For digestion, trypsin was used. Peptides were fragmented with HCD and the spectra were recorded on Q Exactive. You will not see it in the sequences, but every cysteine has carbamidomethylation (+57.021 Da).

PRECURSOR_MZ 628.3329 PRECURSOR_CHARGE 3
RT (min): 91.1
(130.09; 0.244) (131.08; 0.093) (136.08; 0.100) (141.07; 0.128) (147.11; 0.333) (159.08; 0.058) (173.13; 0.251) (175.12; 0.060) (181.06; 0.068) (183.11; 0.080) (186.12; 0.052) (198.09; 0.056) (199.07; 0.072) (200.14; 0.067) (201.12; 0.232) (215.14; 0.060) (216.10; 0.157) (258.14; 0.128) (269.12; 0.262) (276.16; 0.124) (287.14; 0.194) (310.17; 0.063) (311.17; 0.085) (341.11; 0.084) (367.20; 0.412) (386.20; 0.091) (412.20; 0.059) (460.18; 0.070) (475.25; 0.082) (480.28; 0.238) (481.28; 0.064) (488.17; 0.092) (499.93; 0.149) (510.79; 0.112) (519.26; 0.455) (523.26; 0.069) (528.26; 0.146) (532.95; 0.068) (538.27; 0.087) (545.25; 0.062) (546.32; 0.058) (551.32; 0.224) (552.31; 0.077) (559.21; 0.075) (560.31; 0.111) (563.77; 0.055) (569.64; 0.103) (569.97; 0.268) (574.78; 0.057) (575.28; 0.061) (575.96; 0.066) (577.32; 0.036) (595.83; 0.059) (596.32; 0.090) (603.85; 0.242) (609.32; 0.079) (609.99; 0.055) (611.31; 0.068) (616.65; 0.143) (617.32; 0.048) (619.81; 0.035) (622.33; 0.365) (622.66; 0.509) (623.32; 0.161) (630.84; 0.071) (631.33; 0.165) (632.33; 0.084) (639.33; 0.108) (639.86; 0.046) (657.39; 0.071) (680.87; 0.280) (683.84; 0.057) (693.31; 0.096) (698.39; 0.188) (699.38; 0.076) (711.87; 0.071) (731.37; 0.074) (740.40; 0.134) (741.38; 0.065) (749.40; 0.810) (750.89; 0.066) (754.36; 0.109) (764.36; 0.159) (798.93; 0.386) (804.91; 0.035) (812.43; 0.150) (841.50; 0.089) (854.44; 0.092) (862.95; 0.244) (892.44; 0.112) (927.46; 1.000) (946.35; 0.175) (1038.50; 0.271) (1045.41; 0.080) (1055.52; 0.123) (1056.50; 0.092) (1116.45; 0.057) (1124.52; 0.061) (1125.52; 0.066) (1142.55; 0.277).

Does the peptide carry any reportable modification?
Modifications to report: none.

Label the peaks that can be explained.
y(1) +K	147.11
y(2) +E	276.16
y(4) +AQ	475.25
y(7) +ASM	764.36
y(10) 2+ +REV	574.78
y(11) 2+ +I	631.33
y(12) 2+ +V	680.87
y(13) 2+ +H	749.40
y(14) 2+ +V	798.93
y(14) 3+	532.95
y(15) 2+ +Q	862.95
b(2) +GT	159.08
b(3) +Q	287.14
b(4) +V	386.20
b(5) +H	523.26
b(6) +V	622.33
b(9) 2+ +IRE	510.79
b(10) 2+ +V	560.31
b(11) 2+ +A	595.83
b(14) 2+ +SMA	740.40
y(1)-NH3	130.09
y(2)-H2O	258.14
y(15)-NH3 2+	854.44
b(2)-H2O	141.07
b(3)-H2O	269.12
b(10)-H2O 2+	551.32
b(12)-NH3 2+	630.84
b(14)-H2O 2+	731.37
a(2)	131.08
precursor-NH3 3+	622.66
y(10) 2+ 13C	575.28

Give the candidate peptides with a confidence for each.
GTQVHVIREVASMAQEK
Conf.: 99%
Other possibilities: n/a